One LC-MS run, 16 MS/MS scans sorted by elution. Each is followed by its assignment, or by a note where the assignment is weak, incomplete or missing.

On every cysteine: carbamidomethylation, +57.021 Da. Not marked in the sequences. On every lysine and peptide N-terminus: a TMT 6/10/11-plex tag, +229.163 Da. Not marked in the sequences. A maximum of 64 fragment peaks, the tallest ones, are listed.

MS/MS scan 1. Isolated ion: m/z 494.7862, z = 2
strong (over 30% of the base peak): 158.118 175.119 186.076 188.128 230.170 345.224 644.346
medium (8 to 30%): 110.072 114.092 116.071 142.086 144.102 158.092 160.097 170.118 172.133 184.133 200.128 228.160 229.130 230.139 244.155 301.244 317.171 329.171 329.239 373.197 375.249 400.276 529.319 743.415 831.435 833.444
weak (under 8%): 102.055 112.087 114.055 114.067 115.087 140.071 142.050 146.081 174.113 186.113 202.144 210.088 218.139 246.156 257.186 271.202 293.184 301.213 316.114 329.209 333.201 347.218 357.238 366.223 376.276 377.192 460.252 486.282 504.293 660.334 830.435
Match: VAEDVAR (prob. 0.99)
Protein: Hemojuvelin (Hjv, Q7TQ32)
Residues the ladder does not order: none
Assigned peaks: 644.346 [b(4)] | 175.119 [y(1)] | 345.224 [y(3)] | 230.170 [tag ion] | 329.239 [b(1)] | 158.092 [y(1)-NH3] | 301.244 [a(1)] | 743.415 [b(5)] | 529.319 [b(3)] | 400.276 [b(2)] | 229.130 [y(2)-NH3] | 112.087 [R-NH3 immonium] | 660.334 [y(6)] | 460.252 [y(4)] | 246.156 [y(2)] | 316.114 [AED internal] | 102.055 [E immonium]

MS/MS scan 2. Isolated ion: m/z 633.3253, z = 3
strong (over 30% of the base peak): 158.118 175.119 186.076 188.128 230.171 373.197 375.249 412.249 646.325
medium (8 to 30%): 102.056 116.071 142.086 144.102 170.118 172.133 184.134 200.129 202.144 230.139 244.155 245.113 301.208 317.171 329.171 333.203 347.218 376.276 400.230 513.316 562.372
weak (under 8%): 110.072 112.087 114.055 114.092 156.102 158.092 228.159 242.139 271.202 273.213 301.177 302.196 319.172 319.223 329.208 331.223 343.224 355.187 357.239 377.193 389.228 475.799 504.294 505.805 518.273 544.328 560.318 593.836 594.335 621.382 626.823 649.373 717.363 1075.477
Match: ATEDAEGGDGPRLPQR (prob. 0.90)
Protein: Arginine/serine-rich protein PNISR (Pnisr, A2AJT4)
Residues the ladder does not order: T2-D4, E6-D9, G10-R12, P14-Q15
Assigned peaks: 412.249 [y(7)²⁺] | 175.119 [y(1)] | 230.171 [tag ion] | 646.325 [b(4)] | 400.230 [y(3)] | 301.208 [b(1)] | 513.316 [y(4)] | 102.056 [E immonium] | 158.092 [y(1)-NH3] | 717.363 [b(5)] | 1075.477 [b(9)] | 112.087 [R-NH3 immonium] | 273.213 [a(1)] | 518.273 [y(10)-NH3²⁺] | 626.823 [y(12)²⁺]

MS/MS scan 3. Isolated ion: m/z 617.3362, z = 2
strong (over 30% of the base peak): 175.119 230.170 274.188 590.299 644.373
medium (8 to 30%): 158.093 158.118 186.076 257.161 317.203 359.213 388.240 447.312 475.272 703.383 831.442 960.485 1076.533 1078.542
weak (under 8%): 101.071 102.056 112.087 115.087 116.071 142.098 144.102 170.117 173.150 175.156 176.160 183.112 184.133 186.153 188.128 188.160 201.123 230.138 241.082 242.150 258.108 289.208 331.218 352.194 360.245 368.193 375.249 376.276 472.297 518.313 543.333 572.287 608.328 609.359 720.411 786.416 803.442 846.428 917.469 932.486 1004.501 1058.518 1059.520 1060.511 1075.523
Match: SASDLQEVR (prob. 0.99)
Protein: Zinc finger ZZ-type and EF-hand domain-containing protein 1 (Zzef1, Q5SSH7)
Residues the ladder does not order: none
Assigned peaks: 590.299 [b(4)] | 274.188 [y(2)] | 175.119 [y(1)] | 230.170 [tag ion] | 644.373 [y(5)] | 703.383 [b(5)] | 960.485 [b(7)] | 831.442 [b(6)] | 158.093 [y(1)-NH3] | 317.203 [b(1)] | 257.161 [y(2)-NH3] | 388.240 [b(2)] | 475.272 [b(3)] | 101.071 [Q immonium] | 289.208 [a(1)] | 242.150 [LQ internal] | 932.486 [a(7)] | 112.087 [R-NH3 immonium] | 102.056 [E immonium] | 360.245 [a(2)] | 917.469 [y(8)] | 258.108 [QE internal] | 572.287 [b(4)-H2O] | 803.442 [a(6)] | 846.428 [y(7)] | 608.328 [prec-H2O²⁺]

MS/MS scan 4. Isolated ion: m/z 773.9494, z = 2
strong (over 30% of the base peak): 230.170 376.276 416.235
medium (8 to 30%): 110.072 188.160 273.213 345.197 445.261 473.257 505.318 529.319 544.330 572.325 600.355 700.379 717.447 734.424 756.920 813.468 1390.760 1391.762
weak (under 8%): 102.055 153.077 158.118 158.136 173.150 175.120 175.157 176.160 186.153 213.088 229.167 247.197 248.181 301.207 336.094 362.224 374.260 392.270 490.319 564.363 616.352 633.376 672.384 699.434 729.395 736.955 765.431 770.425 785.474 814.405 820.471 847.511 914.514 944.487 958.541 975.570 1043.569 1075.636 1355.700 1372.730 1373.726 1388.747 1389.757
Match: DQVQITQEK (prob. 0.99)
Protein: Titin (Ttn, A2ASS6)
Residues the ladder does not order: none
Assigned peaks: 230.170 [tag ion] | 376.276 [y(1)] | 345.197 [b(1)] | 473.257 [b(2)] | 700.379 [b(4)] | 734.424 [y(4)] | 572.325 [b(3)] | 544.330 [a(3)] | 505.318 [y(2)] | 445.261 [a(2)] | 813.468 [b(5)] | 765.431 [prec-NH3²⁺] | 847.511 [y(5)] | 672.384 [a(4)] | 975.570 [y(6)] | 633.376 [y(3)] | 958.541 [y(6)-NH3] | 785.474 [a(5)] | 914.514 [b(6)] | 616.352 [y(3)-NH3] | 102.055 [E immonium]

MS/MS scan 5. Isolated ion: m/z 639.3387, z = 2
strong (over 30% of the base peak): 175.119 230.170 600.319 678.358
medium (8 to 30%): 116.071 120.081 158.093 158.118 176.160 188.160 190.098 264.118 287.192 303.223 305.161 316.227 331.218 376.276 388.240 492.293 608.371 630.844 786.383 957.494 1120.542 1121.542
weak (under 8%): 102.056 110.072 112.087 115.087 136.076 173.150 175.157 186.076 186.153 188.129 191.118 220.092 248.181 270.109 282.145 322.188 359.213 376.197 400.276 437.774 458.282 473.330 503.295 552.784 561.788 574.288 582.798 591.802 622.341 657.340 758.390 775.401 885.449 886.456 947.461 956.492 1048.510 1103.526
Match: TGPDGEVAFR (prob. 0.99)
Protein: Immunoglobulin-like and fibronectin type III domain-containing protein 1 (Igfn1, Q3KNY0)
Residues the ladder does not order: P3-D4
Assigned peaks: 230.170 [tag ion] | 175.119 [y(1)] | 678.358 [y(6)] | 600.319 [b(4)] | 786.383 [b(6)] | 120.081 [F immonium] | 158.093 [y(1)-NH3] | 331.218 [b(1)] | 492.293 [y(4)] | 305.161 [y(2)-NH3] | 303.223 [a(1)] | 388.240 [b(2)] | 947.461 [y(9)] | 956.492 [b(8)] | 112.087 [R-NH3 immonium] | 758.390 [a(6)] | 657.340 [b(5)] | 376.197 [y(3)-NH3] | 102.056 [E immonium] | 885.449 [b(7)] | 270.109 [GPD internal] | 322.188 [y(2)]

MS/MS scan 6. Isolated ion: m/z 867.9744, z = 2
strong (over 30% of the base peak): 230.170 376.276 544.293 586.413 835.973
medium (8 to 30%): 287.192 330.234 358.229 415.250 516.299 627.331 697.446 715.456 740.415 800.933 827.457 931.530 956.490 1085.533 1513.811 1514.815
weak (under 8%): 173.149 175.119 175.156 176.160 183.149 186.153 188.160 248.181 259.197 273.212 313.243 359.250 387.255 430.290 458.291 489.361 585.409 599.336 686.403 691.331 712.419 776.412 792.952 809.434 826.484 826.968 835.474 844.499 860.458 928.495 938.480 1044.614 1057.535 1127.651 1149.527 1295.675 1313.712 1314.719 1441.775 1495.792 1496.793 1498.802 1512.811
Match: GAGEM(+15.99)LSEEPLK (prob. 0.99)
Residues the ladder does not order: none
Assigned peaks: 835.973 [prec-CH4SO²⁺] | 586.413 [y(3)] | 230.170 [tag ion] | 376.276 [y(1)] | 544.293 [b(4)] | 1085.533 [b(9)-CH4SO] | 627.331 [b(5)-CH4SO] | 956.490 [b(8)-CH4SO] | 358.229 [b(2)] | 516.299 [a(4)] | 287.192 [b(1)] | 931.530 [y(6)] | 415.250 [b(3)] | 330.234 [a(2)] | 740.415 [b(6)-CH4SO] | 715.456 [y(4)] | 697.446 [y(4)-H2O] | 844.499 [y(5)] | 1127.651 [y(8)-CH4SO] | 1044.614 [y(7)] | 259.197 [a(1)] | 489.361 [y(2)] | 691.331 [b(5)] | 1295.675 [b(11)-CH4SO] | 1314.719 [y(10)-CH4SO 13C] | 826.484 [y(5)-H2O] | 1149.527 [b(9)] | 1313.712 [y(10)-CH4SO] | 387.255 [a(3)] | 359.250 [y(1)-NH3]

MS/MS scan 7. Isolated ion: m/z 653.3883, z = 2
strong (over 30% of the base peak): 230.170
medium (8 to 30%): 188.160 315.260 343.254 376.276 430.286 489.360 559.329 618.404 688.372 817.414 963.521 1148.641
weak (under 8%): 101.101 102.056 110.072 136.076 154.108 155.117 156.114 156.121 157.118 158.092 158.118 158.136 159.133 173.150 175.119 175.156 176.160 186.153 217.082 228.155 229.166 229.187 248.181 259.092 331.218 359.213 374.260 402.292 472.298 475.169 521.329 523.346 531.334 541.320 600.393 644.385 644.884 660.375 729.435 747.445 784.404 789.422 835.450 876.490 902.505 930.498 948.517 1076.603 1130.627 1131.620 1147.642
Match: LSEEELK (prob. 0.50); alternatively ISEEEIK (prob. 0.50)
Assigned peaks, taking the likeliest candidate: 230.170 [tag ion] | 376.276 [y(1)] | 343.254 [b(1)] | 489.360 [y(2)] | 817.414 [b(5)] | 315.260 [a(1)] | 963.521 [y(6)] | 559.329 [b(3)] | 688.372 [b(4)] | 430.286 [b(2)] | 618.404 [y(3)] | 747.445 [y(4)] | 930.498 [b(6)] | 789.422 [a(5)] | 531.334 [a(3)] | 660.375 [a(4)] | 876.490 [y(5)] | 402.292 [a(2)] | 644.884 [prec-H2O²⁺ 13C] | 902.505 [a(6)] | 217.082 [SE internal] | 102.056 [E immonium] | 541.320 [b(3)-H2O] | 644.385 [prec-H2O²⁺] | 475.169 [SEEE internal] | 259.092 [EE internal] | 600.393 [y(3)-H2O] | 729.435 [y(4)-H2O]

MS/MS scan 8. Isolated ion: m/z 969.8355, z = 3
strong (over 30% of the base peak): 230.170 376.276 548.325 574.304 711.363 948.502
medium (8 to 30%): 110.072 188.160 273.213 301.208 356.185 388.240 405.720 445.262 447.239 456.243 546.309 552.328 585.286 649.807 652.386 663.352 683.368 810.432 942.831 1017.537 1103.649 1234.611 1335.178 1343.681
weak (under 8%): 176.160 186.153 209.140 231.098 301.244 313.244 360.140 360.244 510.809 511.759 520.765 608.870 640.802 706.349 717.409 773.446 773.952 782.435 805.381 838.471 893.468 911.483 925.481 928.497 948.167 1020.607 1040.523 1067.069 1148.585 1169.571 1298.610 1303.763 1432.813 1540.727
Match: ASGEHVTEEEIESLM(+15.99)KDGDK (prob. 0.99)
Protein: Troponin C, skeletal muscle (Tnnc2, P20801)
Residues the ladder does not order: S13-M15, G18-D19
Assigned peaks: 376.276 [y(1)] | 230.170 [tag ion] | 548.325 [y(3)] | 574.304 [b(4)] | 948.502 [prec-CH4SO³⁺] | 711.363 [b(5)] | 810.432 [b(6)] | 649.807 [b(10)²⁺] | 356.185 [b(5)²⁺] | 546.309 [a(4)] | 301.208 [b(1)] | 585.286 [b(9)²⁺] | 110.072 [H immonium] | 683.368 [a(5)] | 273.213 [a(1)] | 663.352 [y(4)] | 447.239 [b(7)-H2O²⁺] | 388.240 [b(2)] | 1103.649 [y(6)-CH4SO] | 445.262 [b(3)] | 405.720 [b(6)²⁺] | 456.243 [b(7)²⁺] | 706.349 [b(11)²⁺] | 510.809 [y(5)²⁺] | 782.435 [a(6)] | 1298.610 [b(10)] | 520.765 [b(8)²⁺] | 1020.607 [y(5)] | 1040.523 [b(8)] | 911.483 [b(7)] | 511.759 [b(8)-H2O²⁺] | 1169.571 [b(9)] | 231.098 [TE internal] | 1303.763 [y(8)-CH4SO] | 925.481 [y(12)-H2O²⁺] | 1540.727 [b(12)] | 360.244 [a(2)] | 1432.813 [y(9)-CH4SO] | 893.468 [b(7)-H2O] | 640.802 [b(10)-H2O²⁺] | 805.381 [b(13)-H2O²⁺] | 360.140 [TEE internal]

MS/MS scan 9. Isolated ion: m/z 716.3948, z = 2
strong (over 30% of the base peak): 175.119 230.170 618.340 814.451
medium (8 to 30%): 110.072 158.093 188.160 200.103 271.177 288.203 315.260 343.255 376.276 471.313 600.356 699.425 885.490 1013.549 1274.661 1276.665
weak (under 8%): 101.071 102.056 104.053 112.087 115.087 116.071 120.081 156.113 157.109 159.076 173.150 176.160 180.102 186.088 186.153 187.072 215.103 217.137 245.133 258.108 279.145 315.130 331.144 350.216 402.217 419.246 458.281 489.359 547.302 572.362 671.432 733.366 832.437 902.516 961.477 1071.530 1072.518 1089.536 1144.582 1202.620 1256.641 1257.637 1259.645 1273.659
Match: IQEVDAQMLR (prob. 0.99)
Protein: Cytochrome b-c1 complex subunit 1, mitochondrial (Uqcrc1, Q9CZ13)
Residues the ladder does not order: none
Assigned peaks: 230.170 [tag ion] | 618.340 [y(5)] | 175.119 [y(1)] | 814.451 [b(5)] | 343.255 [b(1)] | 315.260 [a(1)] | 600.356 [b(3)] | 471.313 [b(2)] | 1013.549 [b(7)] | 158.093 [y(1)-NH3] | 885.490 [b(6)] | 288.203 [y(2)] | 699.425 [b(4)] | 200.103 [AQ internal] | 271.177 [y(2)-NH3] | 832.437 [y(7)] | 1089.536 [y(9)] | 1072.518 [y(9)-NH3] | 402.217 [y(3)-NH3] | 572.362 [a(3)] | 217.137 [ML-CO internal] | 101.071 [Q immonium] | 961.477 [y(8)] | 104.053 [M immonium] | 331.144 [AQM internal] | 245.133 [ML internal] | 733.366 [y(6)] | 1071.530 [y(9)-H2O] | 187.072 [DA internal] | 112.087 [R-NH3 immonium] | 102.056 [E immonium] | 1144.582 [b(8)] | 157.109 [y(1)-H2O] | 315.130 [DAQ internal] | 419.246 [y(3)] | 215.103 [VD internal] | 258.108 [QE internal] | 671.432 [a(4)] | 159.076 [DA-CO internal] | 547.302 [y(4)]

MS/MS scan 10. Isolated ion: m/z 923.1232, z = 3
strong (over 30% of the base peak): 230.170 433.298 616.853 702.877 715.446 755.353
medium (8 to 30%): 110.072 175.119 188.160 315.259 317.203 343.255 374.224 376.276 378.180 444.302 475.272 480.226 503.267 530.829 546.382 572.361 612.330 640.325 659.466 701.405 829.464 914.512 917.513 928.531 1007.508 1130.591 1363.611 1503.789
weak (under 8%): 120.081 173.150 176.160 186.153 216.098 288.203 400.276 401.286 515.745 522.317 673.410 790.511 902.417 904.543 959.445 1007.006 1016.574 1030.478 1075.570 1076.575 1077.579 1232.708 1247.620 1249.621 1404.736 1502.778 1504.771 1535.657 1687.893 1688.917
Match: SGEHDFGAAFDGDGDRNMILGK (prob. 0.99)
Protein: Phosphoglucomutase-1 (Pgm1, Q9D0F9)
Residues the ladder does not order: A9-D11, G12-D13, G14-D15
Assigned peaks: 230.170 [tag ion] | 616.853 [y(9)²⁺] | 755.353 [b(5)] | 702.877 [y(11)²⁺] | 433.298 [y(2)] | 530.829 [y(7)²⁺] | 546.382 [y(3)] | 503.267 [b(3)] | 480.226 [b(7)²⁺] | 110.072 [H immonium] | 475.272 [a(3)] | 1007.508 [y(17)²⁺ 13C] | 1363.611 [b(11)] | 659.466 [y(4)] | 640.325 [b(4)] | 612.330 [a(4)] | 317.203 [b(1)] | 376.276 [y(1)] | 374.224 [b(2)] | 378.180 [b(5)²⁺] | 904.543 [y(6)] | 1030.478 [b(8)] | 515.745 [b(8)²⁺] | 1007.006 [y(17)²⁺] | 1232.708 [y(9)] | 790.511 [y(5)] | 959.445 [b(7)] | 902.417 [b(6)] | 120.081 [F immonium] | 1535.657 [b(13)] | 522.317 [y(7)-NH3²⁺] | 1404.736 [y(11)]
Probably mixed in: LTQEQVSDSQVLIR (2+), giving 175.119 [y(1)] | 288.203 [y(2)] | 401.286 [y(3)] | 444.302 [b(2)] | 572.361 [b(3)] | 701.405 [b(4)] | 715.446 [y(6)] | 829.464 [b(5)] | 928.531 [b(6)] | 1016.574 [y(9)] | 1130.591 [b(8)] | 1502.778 [y(13)]

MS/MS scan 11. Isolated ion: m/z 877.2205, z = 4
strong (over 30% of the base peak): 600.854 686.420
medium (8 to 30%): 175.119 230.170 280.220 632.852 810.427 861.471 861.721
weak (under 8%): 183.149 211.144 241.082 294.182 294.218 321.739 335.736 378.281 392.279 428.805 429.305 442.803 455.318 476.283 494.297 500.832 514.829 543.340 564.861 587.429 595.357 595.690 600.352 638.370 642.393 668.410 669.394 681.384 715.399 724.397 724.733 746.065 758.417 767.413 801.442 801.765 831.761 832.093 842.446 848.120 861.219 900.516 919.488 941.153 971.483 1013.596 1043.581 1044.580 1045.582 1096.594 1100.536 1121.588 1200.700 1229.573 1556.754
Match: KM(+15.99)LTGSGDPKEEEEEELVDPLTTVR (prob. 0.90)
Protein: Cytochrome b-c1 complex subunit 6, mitochondrial (Uqcrh, P99028)
Residues the ladder does not order: M2-D8, K10-E16, P20-L21, T22-V24
Assigned peaks: 686.420 [y(6)] | 230.170 [tag ion] | 632.852 [b(8)²⁺] | 861.471 [prec-CH4SO⁴⁺ 13C] | 175.119 [y(1)] | 861.721 [prec-CH4SO⁴⁺ 13C2] | 1200.700 [b(8)-CH4SO] | 294.218 [b(1)²⁺] | 1121.588 [y(17)²⁺] | 832.093 [b(16)³⁺ 13C] | 801.442 [y(7)] | 861.219 [prec-CH4SO⁴⁺] | 681.384 [b(9)²⁺] | 900.516 [y(8)] | 587.429 [b(1)] | 183.149 [PL-CO internal] | 669.394 [y(6)-NH3] | 831.761 [b(16)³⁺] | 476.283 [y(4)] | 455.318 [PK internal] | 668.410 [y(6)-H2O] | 842.446 [PKEEE internal] | 971.483 [PKEEEE internal] | 1013.596 [y(9)] | 211.144 [PL internal]

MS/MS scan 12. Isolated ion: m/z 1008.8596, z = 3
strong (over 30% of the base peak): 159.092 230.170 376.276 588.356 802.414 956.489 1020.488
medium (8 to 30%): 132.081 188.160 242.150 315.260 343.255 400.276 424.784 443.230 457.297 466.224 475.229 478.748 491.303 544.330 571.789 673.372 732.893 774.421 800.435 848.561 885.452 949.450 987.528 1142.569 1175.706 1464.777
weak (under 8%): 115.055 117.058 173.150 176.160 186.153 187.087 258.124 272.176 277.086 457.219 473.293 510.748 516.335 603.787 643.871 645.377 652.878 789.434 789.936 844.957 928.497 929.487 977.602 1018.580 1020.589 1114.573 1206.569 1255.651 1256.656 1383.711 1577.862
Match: IGGSEEM(+15.99)AWLQICEPTEKDK (prob. 0.99)
Protein: Myomesin 2 (Myom2, Q14BI5)
Residues the ladder does not order: L10-Q11, P15-T16
Assigned peaks: 230.170 [tag ion] | 159.092 [W immonium] | 376.276 [y(1)] | 956.489 [b(8)-CH4SO] | 588.356 [y(6)²⁺] | 802.414 [b(6)] | 1020.488 [b(8)] | 1175.706 [y(6)] | 673.372 [b(5)] | 315.260 [a(1)] | 343.255 [b(1)] | 885.452 [b(7)-CH4SO] | 1142.569 [b(9)-CH4SO] | 242.150 [LQ internal] | 544.330 [b(4)] | 1464.777 [y(8)] | 949.450 [b(7)] | 987.528 [prec-CH4SO³⁺] | 424.784 [y(3)²⁺] | 848.561 [y(3)] | 491.303 [y(2)] | 457.297 [b(3)] | 800.435 [PTEKD internal] | 774.421 [a(6)] | 732.893 [y(8)²⁺] | 400.276 [b(2)] | 645.377 [a(5)] | 258.124 [AW internal] | 789.936 [y(9)²⁺ 13C] | 1256.656 [b(10)-CH4SO 13C] | 643.871 [y(7)-H2O²⁺] | 1255.651 [b(10)-CH4SO] | 277.086 [EM(+15.99) internal] | 1383.711 [b(11)-CH4SO] | 516.335 [a(4)] | 844.957 [y(10)-NH3²⁺] | 789.434 [y(9)²⁺] | 1577.862 [y(9)] | 1206.569 [b(9)] | 473.293 [y(2)-H2O] | 652.878 [y(7)²⁺] | 977.602 [y(4)]

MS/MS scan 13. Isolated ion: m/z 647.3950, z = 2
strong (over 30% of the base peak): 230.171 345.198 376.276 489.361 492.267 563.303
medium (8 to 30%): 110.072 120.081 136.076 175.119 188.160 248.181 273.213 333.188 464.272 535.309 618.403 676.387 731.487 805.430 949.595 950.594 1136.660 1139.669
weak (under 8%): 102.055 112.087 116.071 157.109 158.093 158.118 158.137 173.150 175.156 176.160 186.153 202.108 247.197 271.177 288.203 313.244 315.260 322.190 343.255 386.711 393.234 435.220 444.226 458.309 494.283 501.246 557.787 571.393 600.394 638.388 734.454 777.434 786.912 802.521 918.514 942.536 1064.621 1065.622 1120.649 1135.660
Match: DFALELK (prob. 0.99)
Protein: Guanylate-binding protein 3 (Gbp3, Q61107)
Residues the ladder does not order: none
Assigned peaks: 230.171 [tag ion] | 345.198 [b(1)] | 376.276 [y(1)] | 563.303 [b(3)] | 489.361 [y(2)] | 492.267 [b(2)] | 805.430 [b(5)] | 676.387 [b(4)] | 618.403 [y(3)] | 464.272 [a(2)] | 120.081 [F immonium] | 731.487 [y(4)] | 950.594 [y(6) 13C] | 949.595 [y(6)] | 535.309 [a(3)] | 918.514 [b(6)] | 802.521 [y(5)] | 102.055 [E immonium] | 600.394 [y(3)-H2O] | 638.388 [prec-H2O²⁺] | 777.434 [a(5)]

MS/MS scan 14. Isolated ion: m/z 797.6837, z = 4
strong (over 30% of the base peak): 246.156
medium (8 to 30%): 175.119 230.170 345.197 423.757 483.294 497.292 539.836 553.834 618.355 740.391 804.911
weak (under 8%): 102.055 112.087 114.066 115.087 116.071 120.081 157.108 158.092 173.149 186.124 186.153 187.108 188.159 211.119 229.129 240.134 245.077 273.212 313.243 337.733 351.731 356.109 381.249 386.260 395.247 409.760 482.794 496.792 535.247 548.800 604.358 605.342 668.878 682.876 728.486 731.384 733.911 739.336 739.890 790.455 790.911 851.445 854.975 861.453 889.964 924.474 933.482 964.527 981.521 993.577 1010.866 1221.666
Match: DKSGFIEEDELGSILKGFSSDAR (prob. 0.99)
Protein: Parvalbumin alpha (Pvalb, P32848)
Residues the ladder does not order: G17-F18, S19-D21
Assigned peaks: 246.156 [y(2)] | 230.170 [tag ion] | 740.391 [b(9)²⁺] | 497.292 [b(5)²⁺] | 175.119 [y(1)] | 804.911 [b(10)²⁺] | 618.355 [b(7)²⁺] | 553.834 [b(6)²⁺] | 345.197 [b(1)] | 423.757 [b(4)²⁺] | 739.336 [y(7)] | 229.129 [y(2)-NH3] | 158.092 [y(1)-NH3] | 682.876 [b(8)²⁺] | 924.474 [b(13)-H2O²⁺] | 733.911 [y(12)²⁺] | 861.453 [b(11)²⁺] | 120.081 [F immonium] | 854.975 [y(14)²⁺] | 889.964 [b(12)²⁺] | 245.077 [ED internal] | 112.087 [R-NH3 immonium] | 993.577 [b(5)] | 731.384 [b(9)-H2O²⁺] | 351.731 [b(2)²⁺] | 790.455 [y(13)²⁺] | 395.247 [b(3)²⁺] | 535.247 [y(5)] | 933.482 [b(13)²⁺] | 981.521 [b(21)³⁺] | 605.342 [y(9)²⁺] | 157.108 [y(1)-H2O] | 548.800 [y(8)²⁺] | 102.055 [E immonium]

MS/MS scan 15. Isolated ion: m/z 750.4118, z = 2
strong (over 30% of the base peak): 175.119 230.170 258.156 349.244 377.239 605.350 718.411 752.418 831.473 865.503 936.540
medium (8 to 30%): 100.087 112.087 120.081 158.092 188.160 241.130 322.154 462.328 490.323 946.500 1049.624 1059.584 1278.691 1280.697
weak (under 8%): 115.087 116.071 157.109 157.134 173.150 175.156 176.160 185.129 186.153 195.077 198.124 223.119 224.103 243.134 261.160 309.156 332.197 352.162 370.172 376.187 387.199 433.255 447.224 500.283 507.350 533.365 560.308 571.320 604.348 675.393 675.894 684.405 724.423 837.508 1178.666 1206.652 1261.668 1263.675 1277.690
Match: FIDFLAIEM(+15.99)R (prob. 0.99)
Protein: Laminin subunit alpha-2 (Lama2, Q60675)
Residues the ladder does not order: none
Assigned peaks: 230.170 [tag ion] | 258.156 [y(2)-CH4SO] | 605.350 [b(3)] | 718.411 [prec-CH4SO²⁺] | 377.239 [b(1)] | 831.473 [y(7)-CH4SO] | 936.540 [b(6)] | 175.119 [y(1)] | 752.418 [b(4)] | 865.503 [b(5)] | 349.244 [a(1)] | 158.092 [y(1)-NH3] | 490.323 [b(2)] | 946.500 [y(8)-CH4SO] | 1059.584 [y(9)-CH4SO] | 120.081 [F immonium] | 462.328 [a(2)] | 322.154 [y(2)] | 112.087 [R-NH3 immonium] | 1049.624 [b(7)] | 571.320 [y(5)-CH4SO] | 724.423 [a(4)] | 1178.666 [b(8)] | 447.224 [DFLA internal] | 376.187 [IDF internal] | 837.508 [a(5)] | 332.197 [FLA internal] | 684.405 [y(6)-CH4SO] | 185.129 [LA internal] | 157.134 [LA-CO internal] | 387.199 [y(3)-CH4SO] | 261.160 [FL internal] | 243.134 [IE internal] | 500.283 [y(4)-CH4SO] | 157.109 [y(1)-H2O] | 309.156 [y(5)-H2O²⁺]

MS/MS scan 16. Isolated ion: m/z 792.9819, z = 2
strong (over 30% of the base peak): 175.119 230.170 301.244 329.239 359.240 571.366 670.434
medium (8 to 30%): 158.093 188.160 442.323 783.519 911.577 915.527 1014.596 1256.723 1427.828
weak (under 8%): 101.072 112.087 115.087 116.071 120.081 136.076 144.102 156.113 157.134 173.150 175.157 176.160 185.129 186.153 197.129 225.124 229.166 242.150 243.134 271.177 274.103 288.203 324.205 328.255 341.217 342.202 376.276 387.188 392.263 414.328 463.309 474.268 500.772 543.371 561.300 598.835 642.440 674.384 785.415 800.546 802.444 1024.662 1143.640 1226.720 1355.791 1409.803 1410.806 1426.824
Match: VLEVLQLSDALR (prob. 0.99)
Protein: Cysteine--tRNA ligase, cytoplasmic (Cars1, Q9ER72)
Residues the ladder does not order: none
Assigned peaks: 230.170 [tag ion] | 359.240 [y(3)] | 329.239 [b(1)] | 571.366 [b(3)] | 175.119 [y(1)] | 670.434 [b(4)] | 301.244 [a(1)] | 442.323 [b(2)] | 911.577 [b(6)] | 783.519 [b(5)] | 1256.723 [y(11)] | 1014.596 [y(9)] | 915.527 [y(8)] | 158.093 [y(1)-NH3] | 242.150 [LQ internal] | 1143.640 [y(10)] | 543.371 [a(3)] | 243.134 [LE internal] | 157.134 [AL-CO internal] | 271.177 [y(2)-NH3] | 674.384 [y(6)] | 274.103 [SDA internal] | 1226.720 [b(9)] | 642.440 [a(4)] | 1024.662 [b(7)] | 288.203 [y(2)] | 802.444 [y(7)] | 185.129 [AL internal] | 414.328 [a(2)] | 561.300 [y(5)] | 112.087 [R-NH3 immonium] | 101.072 [Q immonium] | 474.268 [y(4)] | 785.415 [y(7)-NH3] | 342.202 [LEV internal] | 225.124 [LE-H2O internal] | 341.217 [VLQ internal] | 387.188 [LSDA internal]

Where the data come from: Biological source: Mus musculus. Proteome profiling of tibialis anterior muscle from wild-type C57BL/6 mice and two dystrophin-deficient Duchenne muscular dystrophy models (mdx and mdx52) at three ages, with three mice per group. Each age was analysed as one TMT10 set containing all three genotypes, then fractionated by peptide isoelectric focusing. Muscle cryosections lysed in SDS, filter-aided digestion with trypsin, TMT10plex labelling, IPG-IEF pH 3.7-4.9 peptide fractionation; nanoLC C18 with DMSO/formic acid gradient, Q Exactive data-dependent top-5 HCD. The proteins underwent trypsin digestion. Instrument: Q Exactive, HCD.